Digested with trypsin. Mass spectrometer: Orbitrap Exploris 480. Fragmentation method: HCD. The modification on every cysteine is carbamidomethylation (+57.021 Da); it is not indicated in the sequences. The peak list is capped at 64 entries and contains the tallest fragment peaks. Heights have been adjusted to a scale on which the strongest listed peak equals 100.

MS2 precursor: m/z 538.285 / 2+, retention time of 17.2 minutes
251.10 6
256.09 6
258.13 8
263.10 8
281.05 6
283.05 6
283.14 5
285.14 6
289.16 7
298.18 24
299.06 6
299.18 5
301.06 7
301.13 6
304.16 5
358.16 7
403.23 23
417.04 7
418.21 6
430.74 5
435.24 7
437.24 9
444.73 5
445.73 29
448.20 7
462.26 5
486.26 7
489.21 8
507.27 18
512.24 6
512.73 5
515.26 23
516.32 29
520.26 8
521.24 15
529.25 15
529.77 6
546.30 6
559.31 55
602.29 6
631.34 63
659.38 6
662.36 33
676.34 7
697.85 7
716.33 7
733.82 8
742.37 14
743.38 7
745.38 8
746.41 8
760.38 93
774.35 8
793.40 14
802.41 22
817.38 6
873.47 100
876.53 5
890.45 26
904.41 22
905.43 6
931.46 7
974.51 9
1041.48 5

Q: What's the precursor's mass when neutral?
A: That works out to 1074.555 Da: (m/z − 1.00728) × 2.

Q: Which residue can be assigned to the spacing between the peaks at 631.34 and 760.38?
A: They sit 129.04 apart, and that matches glutamate (E) (residue mass 129.04).

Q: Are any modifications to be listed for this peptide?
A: Negative.

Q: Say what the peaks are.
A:
mz,ion
298.18,b3-H2O
358.16,internal-LED
403.23,y4
437.24,y8++
516.32,y5
529.77,precursor-NH3++
631.34,y6
742.37,y7-H2O
760.38,y7
873.47,y8
974.51,y9

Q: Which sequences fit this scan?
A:
1. TTLEDLGQAK	99%
Probably mixed in: FDYFHSTNSPENR, charge 3, m/z 538.57; its peaks: b2 263.10, y2 289.16, y3 418.21, y4 515.26, y5 602.29, y7 817.38, y8 904.41